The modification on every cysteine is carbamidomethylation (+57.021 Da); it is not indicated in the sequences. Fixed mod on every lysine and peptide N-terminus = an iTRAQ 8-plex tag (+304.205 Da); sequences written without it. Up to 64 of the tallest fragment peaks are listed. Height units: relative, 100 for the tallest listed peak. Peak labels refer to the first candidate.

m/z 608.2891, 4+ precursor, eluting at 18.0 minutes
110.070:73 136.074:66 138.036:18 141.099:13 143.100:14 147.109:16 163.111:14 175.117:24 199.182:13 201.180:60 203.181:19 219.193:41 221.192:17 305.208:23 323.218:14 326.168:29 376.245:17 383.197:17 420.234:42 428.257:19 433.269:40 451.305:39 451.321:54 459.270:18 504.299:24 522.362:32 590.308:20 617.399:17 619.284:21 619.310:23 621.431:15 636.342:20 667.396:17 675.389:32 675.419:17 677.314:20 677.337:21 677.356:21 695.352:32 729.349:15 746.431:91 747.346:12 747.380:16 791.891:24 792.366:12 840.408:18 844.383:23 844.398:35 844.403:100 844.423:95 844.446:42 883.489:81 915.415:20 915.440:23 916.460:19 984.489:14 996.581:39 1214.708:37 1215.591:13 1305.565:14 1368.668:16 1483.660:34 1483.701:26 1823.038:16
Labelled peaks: 844.403: y7, 136.074: imm(Y), 420.234: b1, 695.352: b4, 326.168: int. PLD, 175.117: y1, 915.440: b6, 619.310: y5, 677.337: b4-H2O, 590.308: b3-H2O, 840.408: b5-H2O, 459.270: y4, 1305.565: y11, 747.346: y6
Leading candidate: DSTSYGPLDCSVPQCGQVR - very strong, 99%
Chemical formula: C93[13C]7H160N29[15N]O36S2; Precursor mass error: +0.6 ppm; Share of listed intensity explained: 24%; Cleavages seen: 9 of 18; Residues the ladder does not order: S2-S4, Y5-G6, P7-L8, D9-V12, G16-V18

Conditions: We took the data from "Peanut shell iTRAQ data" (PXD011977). The specimen is from Arachis hypogaea. Sample details: run type: fraction series; material: shell; extract: high-pH reversed-phase peptide fraction; itraq channels: mixed treatment conditions. Protease: trypsin. Instrument | TripleTOF 5600.